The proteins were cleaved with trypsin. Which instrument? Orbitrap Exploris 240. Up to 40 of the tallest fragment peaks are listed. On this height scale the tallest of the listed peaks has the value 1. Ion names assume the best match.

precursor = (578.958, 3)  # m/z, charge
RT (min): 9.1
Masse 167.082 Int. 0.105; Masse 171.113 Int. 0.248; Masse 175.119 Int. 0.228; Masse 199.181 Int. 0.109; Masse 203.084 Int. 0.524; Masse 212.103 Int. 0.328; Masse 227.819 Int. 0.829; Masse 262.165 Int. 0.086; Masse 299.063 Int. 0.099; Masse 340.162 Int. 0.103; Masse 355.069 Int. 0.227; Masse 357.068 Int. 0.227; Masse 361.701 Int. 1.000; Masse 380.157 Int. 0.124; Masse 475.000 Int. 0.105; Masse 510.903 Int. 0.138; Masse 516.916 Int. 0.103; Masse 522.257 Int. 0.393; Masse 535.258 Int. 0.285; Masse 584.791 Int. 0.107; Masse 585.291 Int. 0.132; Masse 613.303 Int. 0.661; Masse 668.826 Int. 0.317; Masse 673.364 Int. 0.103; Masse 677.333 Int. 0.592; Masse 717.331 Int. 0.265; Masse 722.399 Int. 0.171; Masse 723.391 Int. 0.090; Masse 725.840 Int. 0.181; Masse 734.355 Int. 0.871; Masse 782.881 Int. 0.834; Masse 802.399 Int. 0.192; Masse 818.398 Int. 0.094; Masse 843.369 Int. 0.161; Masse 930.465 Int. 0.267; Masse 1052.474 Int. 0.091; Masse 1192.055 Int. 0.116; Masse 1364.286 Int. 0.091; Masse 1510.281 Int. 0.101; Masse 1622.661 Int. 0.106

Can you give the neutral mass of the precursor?
The expression (m/z − 1.00728) × 3 evaluates to 1733.852 Da.

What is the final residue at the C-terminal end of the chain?
The residue is arginine (R).

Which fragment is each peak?
175.12 y(1) +R; 722.40 y(5); 361.70 y(5)^2+; 535.26 y(8)^2+ +TMD; 584.79 y(9)^2+ +V; 613.30 y(10)^2+ +G; 677.33 y(11)^2+ +Q; 734.36 y(12)^2+ +N; 782.88 y(13)^2+ +P; 522.26 y(13)^3+; 818.40 y(14)^2+ +A; 171.11 b(2) +VA; 1052.47 y(8)-NH3; 668.83 y(11)-NH3^2+; 725.84 y(12)-NH3^2+; 212.10 int(PN); 340.16 int(PNQ); 585.29 y(9)^2+ M+1

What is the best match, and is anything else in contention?
VAPNQGVTMDYRVER
Match probability: 0.99